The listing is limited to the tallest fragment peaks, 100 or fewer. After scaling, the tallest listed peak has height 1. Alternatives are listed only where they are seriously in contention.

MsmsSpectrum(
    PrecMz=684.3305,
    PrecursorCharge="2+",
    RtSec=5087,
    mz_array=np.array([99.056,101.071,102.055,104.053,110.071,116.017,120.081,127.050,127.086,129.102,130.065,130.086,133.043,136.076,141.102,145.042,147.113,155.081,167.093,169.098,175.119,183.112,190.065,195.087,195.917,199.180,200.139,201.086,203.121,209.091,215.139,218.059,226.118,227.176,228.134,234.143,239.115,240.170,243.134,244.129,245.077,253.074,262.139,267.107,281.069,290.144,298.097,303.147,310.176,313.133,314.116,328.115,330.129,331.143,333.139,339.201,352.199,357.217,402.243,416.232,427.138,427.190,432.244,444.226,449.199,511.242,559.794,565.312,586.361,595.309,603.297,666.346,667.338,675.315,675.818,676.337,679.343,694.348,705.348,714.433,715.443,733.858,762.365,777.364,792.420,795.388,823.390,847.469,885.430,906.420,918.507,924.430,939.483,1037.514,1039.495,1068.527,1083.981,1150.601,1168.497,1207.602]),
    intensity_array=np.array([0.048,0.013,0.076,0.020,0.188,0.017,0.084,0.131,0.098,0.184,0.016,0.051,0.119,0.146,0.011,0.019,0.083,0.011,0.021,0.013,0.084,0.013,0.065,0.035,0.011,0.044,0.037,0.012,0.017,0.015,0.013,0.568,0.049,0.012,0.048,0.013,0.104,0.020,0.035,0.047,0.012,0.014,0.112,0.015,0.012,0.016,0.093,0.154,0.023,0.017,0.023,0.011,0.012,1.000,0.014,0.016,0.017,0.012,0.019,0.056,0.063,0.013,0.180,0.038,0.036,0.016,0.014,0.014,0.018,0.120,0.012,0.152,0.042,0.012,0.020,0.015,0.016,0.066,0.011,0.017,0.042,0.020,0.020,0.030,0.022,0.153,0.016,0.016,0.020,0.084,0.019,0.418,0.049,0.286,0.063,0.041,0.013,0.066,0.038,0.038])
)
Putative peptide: C(cam)GLIEEAYGLDK
P(correct): 0.99
Molecular formula: C59H94N14O21S
Calculated monoisotopic mass: 1366.6439 Da
Mass error: +1.9 ppm
Bonds covered: 9 of 11
Observed mass: 1366.646 Da
Residues the ladder does not order: C1-G2, G9-L10
Assigned peaks: 147.113 y1 +K, 262.139 y2 +D, 432.244 y4 +GL, 595.309 y5 +Y, 666.346 y6 +A, 795.388 y7 +E, 924.430 y8 +E, 1037.514 y9 +I, 1150.601 y10 +L, 218.059 b2 +C(cam)G, 331.143 b3 +L, 444.226 b4 +I, 129.102 y1-H2O, 130.086 y1-NH3, 244.129 y2-H2O, 357.217 y3-H2O, 906.420 y8-H2O, 313.133 b3-H2O, 133.043 a1, 190.065 a2, 303.147 a3, 416.232 a4, 675.818 p-NH3 2+, 199.180 int LI-CO, 201.086 int EA, 215.139 int IE-CO, 227.176 int LI, 243.134 int IE, 330.129 int EEA, 449.199 int YGLD, 102.055 immonium E, 136.076 immonium Y

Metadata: The sample material stems from Homo sapiens. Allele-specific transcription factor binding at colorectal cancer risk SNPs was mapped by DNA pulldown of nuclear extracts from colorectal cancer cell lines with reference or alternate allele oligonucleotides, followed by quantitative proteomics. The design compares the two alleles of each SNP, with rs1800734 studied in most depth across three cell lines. Sample details: strain: LoVo. The peptide ions were fragmented by HCD.